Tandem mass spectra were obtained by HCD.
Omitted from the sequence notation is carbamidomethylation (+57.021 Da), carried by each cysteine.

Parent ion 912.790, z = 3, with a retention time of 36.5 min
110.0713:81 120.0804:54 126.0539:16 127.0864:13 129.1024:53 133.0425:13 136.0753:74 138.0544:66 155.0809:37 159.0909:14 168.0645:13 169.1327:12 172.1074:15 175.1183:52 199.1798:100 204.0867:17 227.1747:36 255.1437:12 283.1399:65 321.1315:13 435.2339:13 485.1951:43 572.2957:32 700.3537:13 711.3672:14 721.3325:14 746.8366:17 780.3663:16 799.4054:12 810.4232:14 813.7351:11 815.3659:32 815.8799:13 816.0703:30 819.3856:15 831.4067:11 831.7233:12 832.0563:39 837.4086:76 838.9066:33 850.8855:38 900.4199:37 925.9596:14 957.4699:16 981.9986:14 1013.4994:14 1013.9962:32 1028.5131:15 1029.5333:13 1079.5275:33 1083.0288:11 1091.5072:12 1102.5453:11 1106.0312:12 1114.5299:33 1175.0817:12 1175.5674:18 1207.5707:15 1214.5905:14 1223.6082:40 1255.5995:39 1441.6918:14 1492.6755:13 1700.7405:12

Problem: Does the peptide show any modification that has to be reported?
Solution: Yes, the peptide has oxidation on M21.

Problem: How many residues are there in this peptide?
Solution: It contains 23 residues.

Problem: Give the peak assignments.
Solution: y1 (175.1183); y3 (435.2339); y4 (572.2957); y5 (700.3537); y8 (1091.5072); y11 (1492.6755); y11++ (746.8366); y12++ (815.3659); y13++ (850.8855); y14++ (900.4199); y16++ (1013.4994); y18++ (1114.5299); y21++ (1255.5995); b2 (227.1747); b7 (711.3672); b19++ (1083.0288); y18-NH3++ (1106.0312); a2 (199.1798); int. PG-CO (127.0864); int. PG (155.0809); int. PGQ (283.1399); int. PGQSD (485.1951); imm H (110.0713); imm Y (136.0753); imm W (159.0909); y16++ isotope (1013.9962)

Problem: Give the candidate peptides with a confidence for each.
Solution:
* LLPGQSDLLVAHNTWNNYQHM(+15.99)LR, probability 99%

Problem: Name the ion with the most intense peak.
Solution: mz=199.1798; ion=a2; description=the first 2 residues (LL), charge 1+, minus CO

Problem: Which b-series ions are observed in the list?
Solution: b2, b7 and b19.